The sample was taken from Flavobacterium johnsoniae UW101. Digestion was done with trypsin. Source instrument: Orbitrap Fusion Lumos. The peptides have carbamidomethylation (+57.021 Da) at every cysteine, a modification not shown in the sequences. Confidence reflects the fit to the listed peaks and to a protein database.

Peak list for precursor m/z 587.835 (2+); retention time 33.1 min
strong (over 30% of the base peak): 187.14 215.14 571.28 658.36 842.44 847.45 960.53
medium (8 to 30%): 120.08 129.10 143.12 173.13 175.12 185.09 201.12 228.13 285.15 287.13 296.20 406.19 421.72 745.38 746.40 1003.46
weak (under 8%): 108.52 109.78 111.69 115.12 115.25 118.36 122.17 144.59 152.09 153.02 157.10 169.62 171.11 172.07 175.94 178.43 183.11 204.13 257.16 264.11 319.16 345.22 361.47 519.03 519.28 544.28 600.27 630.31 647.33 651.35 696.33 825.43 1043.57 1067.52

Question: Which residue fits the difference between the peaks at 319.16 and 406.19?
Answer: Measured gap 87.03 versus residue mass 87.03: a match to serine (S).

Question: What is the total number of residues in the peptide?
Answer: It contains 11 residues.

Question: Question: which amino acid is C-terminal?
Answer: Lysine (K).

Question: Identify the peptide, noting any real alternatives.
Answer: TLITVQLSDGK 99%

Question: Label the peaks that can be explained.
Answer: 129.10 -> y1-18, 187.14 -> a2, 204.13 -> y2, 215.14 -> b2, 319.16 -> y3, 406.19 -> y4, 519.28 -> y5, 630.31 -> y6-17, 647.33 -> y6, 746.40 -> y7, 847.45 -> y8, 960.53 -> y9

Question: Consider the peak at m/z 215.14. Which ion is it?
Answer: At m/z 215.14: b2, corresponding to the first 2 residues (TL), charge 1+.